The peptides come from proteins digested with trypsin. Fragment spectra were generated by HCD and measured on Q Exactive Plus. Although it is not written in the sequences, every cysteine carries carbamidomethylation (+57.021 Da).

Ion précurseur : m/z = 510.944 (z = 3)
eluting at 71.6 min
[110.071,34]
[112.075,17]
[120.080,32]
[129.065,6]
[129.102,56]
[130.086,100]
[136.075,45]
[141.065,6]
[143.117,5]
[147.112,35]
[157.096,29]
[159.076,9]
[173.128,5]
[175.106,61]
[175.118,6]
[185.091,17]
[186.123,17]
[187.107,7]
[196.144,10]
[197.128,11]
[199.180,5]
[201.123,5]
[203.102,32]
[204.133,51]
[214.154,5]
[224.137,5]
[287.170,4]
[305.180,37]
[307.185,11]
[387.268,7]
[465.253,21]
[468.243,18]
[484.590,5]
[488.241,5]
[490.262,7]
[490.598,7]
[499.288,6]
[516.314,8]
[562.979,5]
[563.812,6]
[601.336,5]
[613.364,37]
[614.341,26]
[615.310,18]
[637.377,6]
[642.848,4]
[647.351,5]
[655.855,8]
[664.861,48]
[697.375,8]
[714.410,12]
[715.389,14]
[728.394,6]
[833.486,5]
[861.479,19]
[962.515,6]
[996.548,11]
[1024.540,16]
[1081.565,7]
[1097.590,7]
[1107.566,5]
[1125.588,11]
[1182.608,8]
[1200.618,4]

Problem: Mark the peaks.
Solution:
y1+ +K: 147.11
y2+ +G: 204.13
y3+ +T: 305.18
y4+ +Y: 468.24
y5+ +F: 615.31
y6+ +L: 728.39
y8++ +RI: 499.29
y9++ +E: 563.81
y10++ +T: 614.34
y11++ +T: 664.86
y12++ +T: 715.39
b2+ +TT: 203.10
y1-H2O+: 129.10
y1-NH3+: 130.09
y2-H2O+: 186.12
y2-NH3+: 187.11
y3-H2O+: 287.17
y11-H2O++: 655.86
b2-H2O+: 185.09
a2+: 175.11
internal-TG-H2O: 141.07
internal-TG: 159.08
internal-TTER: 488.24
imm F: 120.08
imm Y: 136.08

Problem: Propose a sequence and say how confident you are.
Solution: TTTTERILFYTGK, confident

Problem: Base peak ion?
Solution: Peak m/z 130.086 -> y1-NH3+: the last residue (K), charge 1+ after loss of ammonia.

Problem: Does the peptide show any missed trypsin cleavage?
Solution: 1: after R6.

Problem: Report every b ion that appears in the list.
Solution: b2.

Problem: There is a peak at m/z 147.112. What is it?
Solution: It is y1+ at m/z 147.112: the last residue (K), charge 1+.